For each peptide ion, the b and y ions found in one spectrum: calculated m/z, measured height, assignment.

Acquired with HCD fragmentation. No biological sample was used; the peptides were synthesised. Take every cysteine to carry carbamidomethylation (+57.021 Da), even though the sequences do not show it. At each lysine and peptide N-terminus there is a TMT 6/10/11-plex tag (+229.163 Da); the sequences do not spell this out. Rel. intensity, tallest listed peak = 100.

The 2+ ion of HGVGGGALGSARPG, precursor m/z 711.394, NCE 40
```text
  173.092 51.0 = y2
  329.193 14.0 = y3
  367.229 65.0 = b1
  383.214 35.0 = b7++
  400.230 12.0 = y4
  424.251 49.0 = b2
  468.267 24.0 = b9++
  523.319 25.0 = b3
  625.352 23.0 = b12++
  657.368 11.0 = y7
  694.383 16.0 = b6
  765.421 42.0 = b7
  842.448 13.0 = y10
  878.505 13.0 = b8
  899.469 63.0 = y11
  935.526 12.0 = b9
  998.538 32.0 = y12
  1055.559 100.0 = y13
```

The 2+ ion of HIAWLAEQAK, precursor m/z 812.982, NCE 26
```text
  367.229 88.0 = b1
  376.276 62.0 = y1
  447.313 22.0 = y2
  480.313 79.0 = b2
  551.350 67.0 = b3
  575.371 31.0 = y3
  704.414 23.0 = y4
  737.430 34.0 = b4
  775.451 57.0 = y5
  850.514 37.0 = b5
  888.535 49.0 = y6
  921.551 17.0 = b6
  1050.593 23.0 = b7
  1074.615 60.0 = y7
  1145.652 100.0 = y8
  1178.652 13.0 = b8
  1249.689 14.0 = b9
  1258.736 59.0 = y9
```

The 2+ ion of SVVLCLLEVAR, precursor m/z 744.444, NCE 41
```text
  175.119 100.0 = y1
  246.156 17.0 = y2
  317.202 86.0 = b1
  345.224 53.0 = y3
  416.271 76.0 = b2
  474.267 13.0 = y4
  487.279 1.0 = y8++
  515.339 93.0 = b3
  587.351 13.0 = y5
  628.423 80.0 = b4
  700.435 19.0 = y6
  788.454 98.0 = b5
  860.466 29.0 = y7
  901.538 69.0 = b6
  973.550 43.0 = y8
  1014.622 25.0 = b7
  1072.618 41.0 = y9
  1143.665 24.0 = b8
  1171.687 29.0 = y10
  1242.733 6.0 = b9
```

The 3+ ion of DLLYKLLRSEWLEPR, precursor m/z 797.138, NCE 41
```text
  175.119 26.0 = y1
  272.172 100.0 = y2
  345.197 18.0 = b1
  401.214 1.0 = y3
  458.281 8.0 = b2
  546.347 4.0 = b5++
  571.365 7.0 = b3
  602.889 3.0 = b6++
  659.431 3.0 = b7++
  700.378 5.0 = y5
  734.429 3.0 = b4
  737.482 2.0 = b8++
  780.997 1.0 = b9++
  828.493 1.0 = y11++
  845.519 7.0 = b10++
  916.452 2.0 = y7
  938.558 4.0 = b11++
  995.101 3.0 = b12++
  1023.109 3.0 = y14++
  1059.622 4.0 = b13++
  1108.148 2.0 = b14++
```

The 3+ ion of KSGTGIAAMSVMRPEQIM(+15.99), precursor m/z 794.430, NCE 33
```text
  166.053 24.0 = y1
  279.137 9.0 = y2
  294.218 4.0 = b1++
  337.734 3.0 = b2++
  366.244 4.0 = b3++
  416.768 10.0 = b4++
  445.279 43.0 = b5++
  501.821 67.0 = b6++
  510.254 2.0 = y8++
  537.340 100.0 = b7++
  572.858 89.0 = b8++
  587.428 3.0 = b1
  633.291 6.0 = y5
  638.378 34.0 = b9++
  681.894 27.0 = b10++
  731.429 16.0 = b11++
  796.949 6.0 = b12++
  874.999 11.0 = b13++
  889.551 5.0 = b5
  920.433 9.0 = y7
  988.047 8.0 = b15++
  1002.635 5.0 = b6
  1019.501 6.0 = y8
  1052.076 15.0 = b16++
  1073.672 4.0 = b7
  1106.533 13.0 = y9
  1108.618 4.0 = b17++
  1144.709 4.0 = b8
  1237.574 7.0 = y10
  1308.611 5.0 = y11
  1379.648 4.0 = y12
```

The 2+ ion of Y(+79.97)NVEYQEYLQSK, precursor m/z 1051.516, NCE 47
```text
  376.276 28.0 = y1
  463.308 31.0 = y2
  473.200 57.0 = b1
  587.243 100.0 = b2
  591.366 17.0 = y3
  686.311 37.0 = b3
  704.450 8.0 = y4
  815.354 46.0 = b4
  867.514 4.0 = y5
  978.417 12.0 = b5
  1106.476 7.0 = b6
  1235.518 5.0 = b7
```